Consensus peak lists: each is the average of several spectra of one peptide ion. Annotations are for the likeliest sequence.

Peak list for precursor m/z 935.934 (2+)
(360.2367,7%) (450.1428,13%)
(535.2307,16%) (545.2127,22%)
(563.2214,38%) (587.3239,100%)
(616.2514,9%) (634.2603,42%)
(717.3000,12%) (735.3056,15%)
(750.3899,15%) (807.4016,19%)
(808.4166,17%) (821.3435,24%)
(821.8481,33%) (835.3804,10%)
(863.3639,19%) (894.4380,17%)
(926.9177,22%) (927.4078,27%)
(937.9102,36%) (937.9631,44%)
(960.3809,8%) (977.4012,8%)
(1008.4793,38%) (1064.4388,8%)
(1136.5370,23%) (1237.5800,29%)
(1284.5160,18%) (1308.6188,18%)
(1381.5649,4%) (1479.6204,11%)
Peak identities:
587.32	y5
750.39	y6 +Y
807.40	y7 +G
894.44	y8 +S
1008.48	y9 +N
1136.54	y10 +Q
1237.58	y11 +T
1308.62	y12 +A
450.14	b4
563.22	b5 +L
634.26	b6 +A
735.31	b7 +T
863.36	b8 +Q
977.40	b9 +N
1064.44	b10 +S
1284.52	b12 +GY
1381.56	b13 +P
545.21	b5-H2O
616.25	b6-H2O
717.30	b7-H2O
960.38	b9-NH3
535.23	a5
835.38	a8
926.92	precursor-H2O++
927.41	precursor-NH3++
808.42	y7 M+1
Matches:
- AMC(+57.02)SLATQNSGYPMLAR - secure
Modified residues: carbamidomethylation on C3
Monoisotopic mass: 1869.8536 Da
Matched intensity: 78%
Stretches of unproven order: A1-S4, M14-R17

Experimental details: Species of origin: Zea mays. Ion dissociation was performed by CID.